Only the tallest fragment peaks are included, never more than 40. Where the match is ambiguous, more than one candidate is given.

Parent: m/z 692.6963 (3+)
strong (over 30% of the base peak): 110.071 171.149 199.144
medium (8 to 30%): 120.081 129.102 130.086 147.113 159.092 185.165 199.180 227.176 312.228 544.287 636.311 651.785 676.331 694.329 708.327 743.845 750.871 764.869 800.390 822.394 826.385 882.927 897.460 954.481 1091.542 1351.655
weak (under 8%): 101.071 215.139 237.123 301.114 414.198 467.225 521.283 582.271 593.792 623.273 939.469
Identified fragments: 237.123 -> y2; 544.287 -> y5; 897.460 -> y9; 954.481 -> y10; 1091.542 -> y11; 1351.655 -> y13; 676.331 -> y13 2+; 826.385 -> y16 2+; 882.927 -> y17 2+; 939.469 -> y18 2+; 199.144 -> b2; 312.228 -> b3; 171.149 -> a2; 199.180 -> int. IL-CO; 227.176 -> int. IL; 301.114 -> int. GQD; 414.198 -> int. LGQD; 101.071 -> immonium Q; 110.071 -> immonium H; 120.081 -> immonium F
Possible sequences:
1) VVILGQDPYHGPGQAHGLAF: 99%
Precursor error: +4.0 ppm; Bond coverage: 9 of 19; Order not fixed by the main ion series: G5-D7, P8-Y9, P12-A15, H16-L18, A19-F20

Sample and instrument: Protease used: trypsin. Dissociation method: HCD.